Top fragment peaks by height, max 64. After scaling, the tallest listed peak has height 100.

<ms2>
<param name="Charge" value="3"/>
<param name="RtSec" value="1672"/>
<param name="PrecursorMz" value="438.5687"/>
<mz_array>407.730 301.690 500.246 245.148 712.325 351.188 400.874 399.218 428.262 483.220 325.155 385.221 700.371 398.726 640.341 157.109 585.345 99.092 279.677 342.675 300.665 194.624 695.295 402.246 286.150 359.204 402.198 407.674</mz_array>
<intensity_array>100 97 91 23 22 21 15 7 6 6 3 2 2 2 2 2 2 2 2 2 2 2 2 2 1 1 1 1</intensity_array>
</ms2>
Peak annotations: 286.150 b2 | 301.690 y5++ | 359.204 y6++ | 385.221 b3 | 398.726 y7-H2O++ | 399.218 y7-NH3++ | 407.730 y7++ | 483.220 b4-NH3 | 500.246 b4 | 585.345 y5-NH3 | 695.295 b6-NH3 | 700.371 y6-NH3 | 712.325 b6
Possible identities: {"REVDPDGRRTL": "99%"}
Theoretical neutral mass: 1312.6848 Da
Intensity explained: 80%
Bond coverage: 5 of 10
Taxon: Homo sapiens
Order not shown by the fragments: R1-E2, G7-L11

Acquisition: Sample source (organism): Homo sapiens. Recorded for this sample: strain: HMy2.C1R transfected with HLA-B*40:02; material: B lymphoblastoid cells; extract: HLA class I-bound peptides (W6/32 immunoaffinity, acid elution). The peptides under study were measured in the absence of a protease digestion step. The measurements used Q Exactive as the mass spectrometer and HCD for fragmentation.